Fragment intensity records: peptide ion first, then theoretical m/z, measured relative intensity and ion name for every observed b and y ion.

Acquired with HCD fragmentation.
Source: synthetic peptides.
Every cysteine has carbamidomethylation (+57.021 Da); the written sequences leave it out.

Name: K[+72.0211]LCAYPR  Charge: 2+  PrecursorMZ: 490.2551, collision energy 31
175.119 ... 764 [y1]
272.172 ... 929 [y2]
314.207 ... 651 [b2]
390.197 ... 8 [y6++]
435.235 ... 489 [y3]
474.238 ... 23 [b3]
506.272 ... 1000 [y4]
545.275 ... 3 [b4]
666.303 ... 10 [y5]
805.391 ... 23 [b6]

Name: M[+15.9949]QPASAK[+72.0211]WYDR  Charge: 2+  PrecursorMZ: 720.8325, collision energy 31
175.119 ... 399 [y1]
276.101 ... 417 [b2]
290.146 ... 157 [y2]
453.209 ... 64 [y3]
534.759 ... 58 [y8++]
583.285 ... 230 [y9++]
602.260 ... 18 [b6]
639.289 ... 184 [y4]
802.376 ... 18 [b7]
839.405 ... 85 [y5]
910.442 ... 127 [y6]
997.474 ... 352 [y7]
1068.511 ... 133 [y8]
1165.564 ... 1000 [y9]
1293.622 ... 23 [y10]

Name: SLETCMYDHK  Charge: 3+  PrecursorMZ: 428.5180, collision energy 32
142.589 ... 52 [y2++]
147.113 ... 667 [y1]
200.103 ... 47 [y3++]
201.123 ... 565 [b2]
281.635 ... 24 [y4++]
284.172 ... 1000 [y2]
330.166 ... 31 [b3]
347.155 ... 52 [y5++]
399.199 ... 379 [y3]
427.170 ... 204 [y6++]
431.214 ... 13 [b4]
477.694 ... 414 [y7++]
542.215 ... 381 [y8++]
562.262 ... 827 [y4]
591.244 ... 9 [b5]
598.757 ... 51 [y9++]
693.302 ... 698 [y5]
853.333 ... 530 [y6]
954.381 ... 209 [y7]
1000.375 ... 14 [b8]
1083.423 ... 87 [y8]

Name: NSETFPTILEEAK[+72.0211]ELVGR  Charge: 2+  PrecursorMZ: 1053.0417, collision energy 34
175.119 ... 566 [y1]
202.082 ... 617 [b2]
232.140 ... 339 [y2]
331.125 ... 368 [b3]
331.209 ... 150 [y3]
432.173 ... 269 [b4]
444.293 ... 252 [y4]
573.336 ... 181 [y5]
773.452 ... 118 [y6]
844.489 ... 233 [y7]
973.531 ... 196 [y8]
1102.574 ... 499 [y9]
1215.658 ... 706 [y10]
1328.742 ... 125 [y11]
1429.790 ... 137 [y12]
1526.842 ... 1000 [y13]
1673.911 ... 122 [y14]

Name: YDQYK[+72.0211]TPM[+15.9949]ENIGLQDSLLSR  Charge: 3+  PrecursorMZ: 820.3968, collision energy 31
175.119 ... 631 [y1]
262.151 ... 589 [y2]
279.098 ... 115 [b2]
375.235 ... 231 [y3]
407.156 ... 126 [b3]
466.264 ... 34 [y8++]
551.317 ... 76 [y10++]
558.239 ... 85 [b8++]
575.351 ... 333 [y5]
690.378 ... 575 [y6]
770.336 ... 224 [b5]
794.904 ... 190 [y14++]
818.437 ... 288 [y7]
845.427 ... 239 [y15++]
871.383 ... 116 [b6]
885.406 ... 48 [b14++]
931.521 ... 231 [y8]
968.436 ... 157 [b7]
988.542 ... 1000 [y9]
1091.046 ... 45 [y18++]
1099.520 ... 69 [b18++]
1101.626 ... 119 [y10]
1148.560 ... 13 [y19++]
1215.669 ... 91 [y11]